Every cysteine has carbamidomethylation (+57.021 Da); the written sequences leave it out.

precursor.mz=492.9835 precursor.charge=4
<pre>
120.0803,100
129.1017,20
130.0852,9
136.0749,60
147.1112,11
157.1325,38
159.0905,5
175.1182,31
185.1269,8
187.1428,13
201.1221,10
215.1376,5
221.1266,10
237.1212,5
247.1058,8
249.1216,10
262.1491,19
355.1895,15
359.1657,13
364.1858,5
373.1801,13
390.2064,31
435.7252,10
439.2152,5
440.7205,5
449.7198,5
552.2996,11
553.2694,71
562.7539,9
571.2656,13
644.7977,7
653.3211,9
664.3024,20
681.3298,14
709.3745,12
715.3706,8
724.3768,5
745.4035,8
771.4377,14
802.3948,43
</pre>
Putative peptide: RSDKYTFENFQYQSR (confident)
Modified residues: none
Explained intensity: 61%
Cleavages seen: 8 of 14
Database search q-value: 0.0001
Source protein: Myozenin-2 (MYOZ2, Q9NPC6)
Location: 64-78
Protein's organism: Homo sapiens
Order taken from the database: R1-D3, K4-F7, E8-N9
Matched peaks: 120.0803 is Imm-F, 136.0749 is Imm-Y, 175.1182 is y1, 221.1266 is internal TF-28, 249.1216 is internal TF, 262.1491 is y2, 359.1657 is b3, 373.1801 is y3-17, 390.2064 is y3, 440.7205 is b7-18(2+), 449.7198 is b7(2+), 553.2694 is y4, 562.7539 is b9-17(2+), 571.2656 is b9(2+), 644.7977 is b10(2+), 664.3024 is y5-17, 681.3298 is y5

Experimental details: Organisms in this study: Homo sapiens and Mus musculus. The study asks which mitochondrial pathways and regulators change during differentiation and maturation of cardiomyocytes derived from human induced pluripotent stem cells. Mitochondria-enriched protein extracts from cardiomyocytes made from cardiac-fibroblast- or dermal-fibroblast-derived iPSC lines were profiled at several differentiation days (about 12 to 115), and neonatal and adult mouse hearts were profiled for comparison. Experimental condition: material: iPSC-derived cardiomyocytes; time: day 115 of differentiation; extract: mitochondria-enriched protein extract. Proteins were subjected to digestion with trypsin. Note that the instrument was Q Exactive.